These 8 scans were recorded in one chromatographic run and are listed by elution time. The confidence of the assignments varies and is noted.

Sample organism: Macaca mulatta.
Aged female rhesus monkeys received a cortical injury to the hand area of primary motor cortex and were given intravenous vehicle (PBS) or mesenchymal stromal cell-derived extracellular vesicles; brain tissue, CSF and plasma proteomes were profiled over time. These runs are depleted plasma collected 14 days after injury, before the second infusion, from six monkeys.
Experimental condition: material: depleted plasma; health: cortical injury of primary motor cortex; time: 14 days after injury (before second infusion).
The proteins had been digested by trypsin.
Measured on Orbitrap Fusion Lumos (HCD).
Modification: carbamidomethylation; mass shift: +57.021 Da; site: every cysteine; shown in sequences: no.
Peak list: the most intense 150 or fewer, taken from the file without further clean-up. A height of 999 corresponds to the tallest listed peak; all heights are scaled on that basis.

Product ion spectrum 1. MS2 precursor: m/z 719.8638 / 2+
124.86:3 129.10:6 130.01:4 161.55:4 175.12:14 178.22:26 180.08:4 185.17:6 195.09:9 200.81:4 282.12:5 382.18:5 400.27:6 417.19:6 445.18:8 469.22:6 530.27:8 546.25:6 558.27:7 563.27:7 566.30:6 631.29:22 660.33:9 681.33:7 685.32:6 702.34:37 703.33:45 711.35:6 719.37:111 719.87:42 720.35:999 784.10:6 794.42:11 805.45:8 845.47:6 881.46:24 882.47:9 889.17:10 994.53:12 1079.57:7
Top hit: SGYHLSPNSHALR
Match probability: 90%
Alternative assignments: none
Peak assignments:
175.12  y1
445.18  b4
530.27  a5
558.27  b5
566.30  y10^2
711.35  precursor-NH3^2
794.42  y7
881.46  y8
994.53  y9

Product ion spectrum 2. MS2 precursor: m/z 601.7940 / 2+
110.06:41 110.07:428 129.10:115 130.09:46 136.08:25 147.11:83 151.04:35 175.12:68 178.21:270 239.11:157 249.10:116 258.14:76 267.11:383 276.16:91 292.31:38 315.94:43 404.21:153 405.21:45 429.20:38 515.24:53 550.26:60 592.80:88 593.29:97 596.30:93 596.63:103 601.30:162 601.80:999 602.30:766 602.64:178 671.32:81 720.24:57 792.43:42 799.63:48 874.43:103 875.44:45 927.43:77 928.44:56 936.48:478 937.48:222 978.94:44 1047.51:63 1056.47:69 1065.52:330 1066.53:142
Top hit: HEGSFLQGAEK
Match probability: 99%
Alternative assignments: none
Peak assignments:
110.07  immonium H
129.10  y1-H2O
130.09  y1-NH3
147.11  y1
239.11  a2
249.10  b2-H2O
258.14  y2-H2O
267.11  b2
276.16  y2
404.21  y4
405.21  internal GSFL
515.24  y5-NH3
592.80  precursor-H2O^2
593.29  precursor-H2O^2 iso1
601.80  precursor^2
671.32  b6
792.43  y7
927.43  b9
928.44  b9 iso1
936.48  y9
937.48  y9 iso1
1047.51  y10-H2O
1056.47  b10
1065.52  y10
1066.53  y10 iso1

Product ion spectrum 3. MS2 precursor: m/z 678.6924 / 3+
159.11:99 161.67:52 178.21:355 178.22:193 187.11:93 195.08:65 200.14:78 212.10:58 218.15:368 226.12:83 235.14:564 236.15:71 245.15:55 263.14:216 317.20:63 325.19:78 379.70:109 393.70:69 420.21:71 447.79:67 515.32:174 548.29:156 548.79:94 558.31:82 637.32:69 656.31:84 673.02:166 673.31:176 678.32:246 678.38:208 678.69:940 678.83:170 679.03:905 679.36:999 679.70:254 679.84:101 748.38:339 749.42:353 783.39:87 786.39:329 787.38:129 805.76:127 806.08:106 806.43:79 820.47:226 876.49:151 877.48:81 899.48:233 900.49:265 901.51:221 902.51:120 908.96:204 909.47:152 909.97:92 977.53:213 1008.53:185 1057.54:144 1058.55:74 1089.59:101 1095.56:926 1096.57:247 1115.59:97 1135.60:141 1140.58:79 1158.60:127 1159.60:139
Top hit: TWRNDLISATKTQVSDAK
Match probability: 90%
Alternative assignments: none
Peak assignments:
200.14  y2-H2O
218.15  y2
393.70  b6^2
420.21  y4
673.02  precursor-NH3^3
673.31  b5
678.69  precursor^3
679.03  precursor^3 iso1
748.38  y7
786.39  b6
876.49  y8
899.48  b7
908.96  b16^2
909.47  b16^2 iso1
909.97  b16^2 iso2
977.53  y9
1057.54  b9
1058.55  b9 iso1
1135.60  y11
1140.58  b10-H2O
1158.60  b10
1159.60  b10 iso1

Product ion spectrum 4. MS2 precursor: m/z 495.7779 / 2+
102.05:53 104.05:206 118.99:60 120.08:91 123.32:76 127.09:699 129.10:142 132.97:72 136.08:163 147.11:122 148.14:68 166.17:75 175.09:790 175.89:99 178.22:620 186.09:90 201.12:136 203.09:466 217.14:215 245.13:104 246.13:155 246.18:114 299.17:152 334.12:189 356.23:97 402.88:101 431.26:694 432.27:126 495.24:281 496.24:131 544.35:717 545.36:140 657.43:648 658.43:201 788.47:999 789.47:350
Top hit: AMMLLGQVK
Match probability: 99%
Alternative assignments: none
Peak assignments:
104.05  immonium M
129.10  y1-H2O
147.11  y1
175.09  a2
186.09  internal GQ
203.09  b2
246.18  y2
299.17  internal LGQ
334.12  b3
356.23  y3-H2O
431.26  y4
544.35  y5
545.36  y5 iso1
657.43  y6
658.43  y6 iso1
788.47  y7
789.47  y7 iso1

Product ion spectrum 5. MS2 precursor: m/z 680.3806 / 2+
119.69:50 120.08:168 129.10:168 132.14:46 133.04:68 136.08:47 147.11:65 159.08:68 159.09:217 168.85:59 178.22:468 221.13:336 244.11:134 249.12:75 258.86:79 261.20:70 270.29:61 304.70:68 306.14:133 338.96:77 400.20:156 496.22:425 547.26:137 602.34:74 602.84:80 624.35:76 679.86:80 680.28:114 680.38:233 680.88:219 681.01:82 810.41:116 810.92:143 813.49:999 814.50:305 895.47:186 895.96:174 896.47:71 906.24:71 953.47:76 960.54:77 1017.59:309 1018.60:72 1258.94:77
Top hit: GVWGFPSVLRGGK
Match probability: 90%
Alternative assignments: none
Peak assignments:
120.08  immonium F
129.10  a2
147.11  y1
159.09  immonium W
244.11  internal WG
400.20  b4
547.26  b5
602.34  y11^2
602.84  y11^2 iso1
680.38  precursor^2
680.88  precursor^2 iso1
813.49  y8
814.50  y8 iso1
1017.59  y10

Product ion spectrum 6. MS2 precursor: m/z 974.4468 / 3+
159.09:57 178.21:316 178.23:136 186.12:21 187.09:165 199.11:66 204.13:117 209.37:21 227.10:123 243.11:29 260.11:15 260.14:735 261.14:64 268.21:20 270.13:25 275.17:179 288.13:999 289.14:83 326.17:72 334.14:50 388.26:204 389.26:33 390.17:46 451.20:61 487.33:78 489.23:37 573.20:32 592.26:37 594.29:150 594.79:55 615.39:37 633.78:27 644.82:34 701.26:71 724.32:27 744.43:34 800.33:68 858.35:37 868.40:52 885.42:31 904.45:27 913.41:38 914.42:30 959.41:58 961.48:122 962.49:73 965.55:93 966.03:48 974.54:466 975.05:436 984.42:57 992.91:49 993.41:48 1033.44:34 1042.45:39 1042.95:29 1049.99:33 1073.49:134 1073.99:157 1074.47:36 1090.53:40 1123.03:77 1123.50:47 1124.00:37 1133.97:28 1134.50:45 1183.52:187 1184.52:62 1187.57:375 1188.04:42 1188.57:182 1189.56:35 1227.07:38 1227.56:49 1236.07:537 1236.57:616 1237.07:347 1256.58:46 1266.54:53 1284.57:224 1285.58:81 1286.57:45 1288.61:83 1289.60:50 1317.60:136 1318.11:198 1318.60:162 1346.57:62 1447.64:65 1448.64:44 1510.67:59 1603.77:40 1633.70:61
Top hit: TWYPEVPRCEWETPEGCEQVLAGK
Match probability: 95%
Alternative assignments: none
Peak assignments:
159.09  immonium W
186.12  y2-H2O
199.11  internal TP
204.13  y2
227.10  internal PE
260.14  a2
261.14  a2 iso1
270.13  b2-H2O
275.17  y3
288.13  b2
289.14  b2 iso1
326.17  internal PEV
388.26  y4
389.26  y4 iso1
390.17  internal YPE
451.20  b3
487.33  y5
573.20  internal PEGCE
594.29  y11^2
594.79  y11^2 iso1
615.39  y6
644.82  y12^2
701.26  internal PEGCEQ
744.43  y7
858.35  internal PRCEWE
904.45  y8
961.48  y9
962.49  y9 iso1
1073.49  y18^2
1073.99  y18^2 iso1
1090.53  y10
1123.03  y19^2
1187.57  y11
1188.57  y11 iso1
1189.56  b9
1227.07  y21-H2O^2
1227.56  y21-H2O^2 iso1
1236.07  y21^2
1236.57  y21^2 iso1
1237.07  y21^2 iso2
1288.61  y12
1317.60  y22^2
1318.11  y22^2 iso1
1318.60  y22^2 iso2
1603.77  y14
1633.70  b12

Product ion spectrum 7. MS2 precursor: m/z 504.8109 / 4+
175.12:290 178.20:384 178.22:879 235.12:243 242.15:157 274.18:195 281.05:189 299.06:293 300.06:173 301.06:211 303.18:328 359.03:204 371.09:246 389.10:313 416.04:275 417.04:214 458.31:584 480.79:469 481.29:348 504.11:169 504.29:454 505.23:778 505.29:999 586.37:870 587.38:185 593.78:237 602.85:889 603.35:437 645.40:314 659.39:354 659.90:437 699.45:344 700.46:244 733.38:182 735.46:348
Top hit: TKRHLVPGAPFLLQALVR
Match probability: 90%
Alternative assignments: none
Peak assignments:
175.12  y1
242.15  internal LQ
274.18  y2
458.31  y4
480.79  b9^2
481.29  b9^2 iso1
586.37  y5
602.85  b11^2
603.35  b11^2 iso1
659.39  b12^2
659.90  b12^2 iso1
699.45  y6
735.46  b6

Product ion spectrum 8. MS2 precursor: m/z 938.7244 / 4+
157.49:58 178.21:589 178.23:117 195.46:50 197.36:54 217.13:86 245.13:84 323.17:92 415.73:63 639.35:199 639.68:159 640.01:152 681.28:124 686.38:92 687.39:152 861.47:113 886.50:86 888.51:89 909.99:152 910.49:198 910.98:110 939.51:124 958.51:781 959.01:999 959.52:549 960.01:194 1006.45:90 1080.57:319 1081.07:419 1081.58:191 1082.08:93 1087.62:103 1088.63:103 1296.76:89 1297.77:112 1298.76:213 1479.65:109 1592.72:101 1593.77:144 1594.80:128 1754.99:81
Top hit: ACPSHQPDISSGLELPFPPGAPTLDNIKNICHLR
Match probability: 60%
Alternative assignments: none
Peak assignments:
217.13  internal PF-CO
245.13  internal PF
323.17  internal PPGA
639.35  y17^3
639.68  y17^3 iso1
640.01  y17^3 iso2
681.28  b6
861.47  y15^2
909.99  y16^2
958.51  y17^2
959.01  y17^2 iso1
959.52  y17^2 iso2
960.01  y17^2 iso3
1006.45  b9
1080.57  y19^2
1081.07  y19^2 iso1
1081.58  y19^2 iso2
1082.08  y19^2 iso3
1479.65  b14
1592.72  b15